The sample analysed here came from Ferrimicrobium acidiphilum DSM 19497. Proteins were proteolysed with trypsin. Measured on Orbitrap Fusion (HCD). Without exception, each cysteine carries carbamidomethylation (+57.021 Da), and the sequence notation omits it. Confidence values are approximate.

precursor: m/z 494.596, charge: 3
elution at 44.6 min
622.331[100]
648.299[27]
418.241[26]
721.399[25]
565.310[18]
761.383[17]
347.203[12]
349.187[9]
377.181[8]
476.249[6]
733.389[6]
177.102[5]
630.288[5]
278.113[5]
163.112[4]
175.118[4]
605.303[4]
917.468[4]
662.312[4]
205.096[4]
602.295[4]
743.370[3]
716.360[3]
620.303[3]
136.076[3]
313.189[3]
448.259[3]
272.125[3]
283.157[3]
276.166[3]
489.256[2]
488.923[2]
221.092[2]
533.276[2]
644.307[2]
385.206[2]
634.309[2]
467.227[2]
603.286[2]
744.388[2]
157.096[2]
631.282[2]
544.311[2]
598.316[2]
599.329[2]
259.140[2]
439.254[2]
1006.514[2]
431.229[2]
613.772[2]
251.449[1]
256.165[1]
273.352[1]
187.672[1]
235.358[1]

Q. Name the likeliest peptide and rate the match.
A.
* YGGVVGDIVGFAATR (confidence 0.99)

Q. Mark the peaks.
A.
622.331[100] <y6+>
648.299[27] <b7+>
418.241[26] <y4+>
721.399[25] <y7+>
565.310[18] <y5+>
761.383[17] <b8+>
347.203[12] <y3+>
349.187[9] <a4+>
377.181[8] <b4+>
476.249[6] <b5+>
733.389[6] <a8+>
177.102[5] <internal GF-CO>
630.288[5] <b7-H2O+>
278.113[5] <b3+>
163.112[4] <unknown>
175.118[4] <y1+>
605.303[4] <y6-NH3+>
917.468[4] <b10+>
662.312[4] <unknown>
205.096[4] <internal GF>
602.295[4] <unknown>
743.370[3] <b8-H2O+>
716.360[3] <unknown>
620.303[3] <a7+>
136.076[3] <Imm-Y>
313.189[3] <internal GGVV>
448.259[3] <unknown>
272.125[3] <internal VGD>
283.157[3] <y5++>
276.166[3] <y2+>
489.256[2] <prec-NH3+++ 13C>
488.923[2] <prec-NH3+++>
221.092[2] <b2+>
533.276[2] <b6+>
644.307[2] <unknown>
385.206[2] <internal VGDI>
634.309[2] <unknown>
467.227[2] <unknown>
603.286[2] <unknown>
744.388[2] <unknown>
157.096[2] <internal GV>
631.282[2] <unknown>
544.311[2] <unknown>
598.316[2] <unknown>
599.329[2] <unknown>
259.140[2] <y2-NH3+>
439.254[2] <unknown>
1006.514[2] <unknown>
431.229[2] <unknown>
613.772[2] <unknown>
251.449[1] <unknown>
256.165[1] <internal GVV>
273.352[1] <unknown>
187.672[1] <unknown>
235.358[1] <unknown>

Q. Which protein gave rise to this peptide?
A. DNA translocase SpoIIIE (spoIIIE, A0A0D8FYH9), residues 137 to 151.

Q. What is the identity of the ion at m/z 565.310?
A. The ion y5+ gives the peak at m/z 565.310; it corresponds to the last 5 residues (FAATR), charge 1+.

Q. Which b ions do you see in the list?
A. b2, b3, b4, b5, b6, b7, b8 and b10.